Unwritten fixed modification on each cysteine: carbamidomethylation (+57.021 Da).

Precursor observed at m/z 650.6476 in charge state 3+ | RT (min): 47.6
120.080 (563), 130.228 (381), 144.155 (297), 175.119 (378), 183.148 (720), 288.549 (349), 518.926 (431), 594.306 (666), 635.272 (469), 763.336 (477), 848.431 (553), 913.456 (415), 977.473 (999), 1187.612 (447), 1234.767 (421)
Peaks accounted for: 175.119: y(1), 848.431: y(7), 977.473: y(8), 1187.612: y(10), 594.306: y(10)++, 635.272: b(6), 763.336: b(7)
Ranking:
1. TDM(+15.99)ASLQPLENAEM(+15.99)VIR: 90%
Modified residues: oxidation on M3 and oxidation on M14
Molecular formula: C80H136N22O30S2
Mass error: -1.3 ppm
Intensity explained: 53%
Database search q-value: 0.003
Protein: Laminin-like protein epi-1 (epi-1, Q21313)
Location: 214-230
Organism: Caenorhabditis elegans

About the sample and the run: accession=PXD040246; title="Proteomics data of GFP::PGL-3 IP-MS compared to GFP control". The sample comes from Caenorhabditis elegans. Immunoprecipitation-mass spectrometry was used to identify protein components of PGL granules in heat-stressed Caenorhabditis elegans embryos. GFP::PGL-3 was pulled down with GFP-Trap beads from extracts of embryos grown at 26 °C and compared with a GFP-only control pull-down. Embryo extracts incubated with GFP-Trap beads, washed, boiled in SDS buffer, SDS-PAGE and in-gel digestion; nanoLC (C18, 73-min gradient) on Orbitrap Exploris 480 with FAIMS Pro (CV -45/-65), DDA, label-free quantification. Experimental condition: material: embryos; treatment: heat stress (26 °C); extract: GFP-Trap immunoprecipitation. The enzyme used for digestion was trypsin. The measurements used Orbitrap Exploris 480 as the mass spectrometer and HCD for fragmentation.